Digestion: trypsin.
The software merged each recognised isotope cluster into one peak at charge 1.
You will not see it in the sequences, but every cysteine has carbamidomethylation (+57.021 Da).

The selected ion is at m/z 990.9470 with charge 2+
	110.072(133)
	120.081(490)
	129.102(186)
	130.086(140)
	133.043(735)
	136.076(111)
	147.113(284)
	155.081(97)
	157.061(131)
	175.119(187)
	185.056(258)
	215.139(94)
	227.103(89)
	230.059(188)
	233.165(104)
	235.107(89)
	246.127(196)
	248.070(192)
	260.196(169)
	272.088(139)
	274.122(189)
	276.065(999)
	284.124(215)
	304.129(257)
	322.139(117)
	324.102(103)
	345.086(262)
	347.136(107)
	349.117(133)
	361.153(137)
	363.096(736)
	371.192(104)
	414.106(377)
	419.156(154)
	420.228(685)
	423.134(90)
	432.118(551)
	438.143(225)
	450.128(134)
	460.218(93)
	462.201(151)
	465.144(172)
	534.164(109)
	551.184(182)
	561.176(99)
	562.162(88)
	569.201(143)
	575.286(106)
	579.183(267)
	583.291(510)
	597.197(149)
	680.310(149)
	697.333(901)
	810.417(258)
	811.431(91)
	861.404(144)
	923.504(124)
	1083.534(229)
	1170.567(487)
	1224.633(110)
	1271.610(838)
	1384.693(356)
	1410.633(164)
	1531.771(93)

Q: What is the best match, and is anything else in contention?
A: CDSSFITSCLINYCIK - almost certain

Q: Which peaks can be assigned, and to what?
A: b2 at 276.065 | y5 at 697.333 | y10 at 1271.610 | b3 at 363.096 | a1 at 133.043 | y3 at 420.228 | b4-H2O at 432.118 | y4 at 583.291 | imm F at 120.081 | y9 at 1170.567 | y11 at 1384.693 | y1 at 147.113 | b5-H2O at 579.183 | b3-H2O at 345.086 | y6 at 810.417 | internal SSF-H2O at 304.129 | y8 at 1083.534 | internal NYC at 438.143 | internal CL-CO at 246.127 | a2 at 248.070 | internal CL at 274.122 | y1-H2O at 129.102 | y2 at 260.196 | internal ITSC at 462.201 | b5 at 597.197 | y5-NH3 at 680.310 | a5 at 569.201 | y1-NH3 at 130.086 | internal SCL at 361.153 | b4 at 450.128 | internal TSC at 349.117 | y7 at 923.504 | internal SSF at 322.139 | imm Y at 136.076 | internal YC at 324.102 | internal IT at 215.139 | y12 at 1531.771 | internal SF at 235.107

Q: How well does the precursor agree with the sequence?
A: The calculated m/z comes out at 990.9468, for an error of +0.2 ppm.

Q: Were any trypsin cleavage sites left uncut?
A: No, none.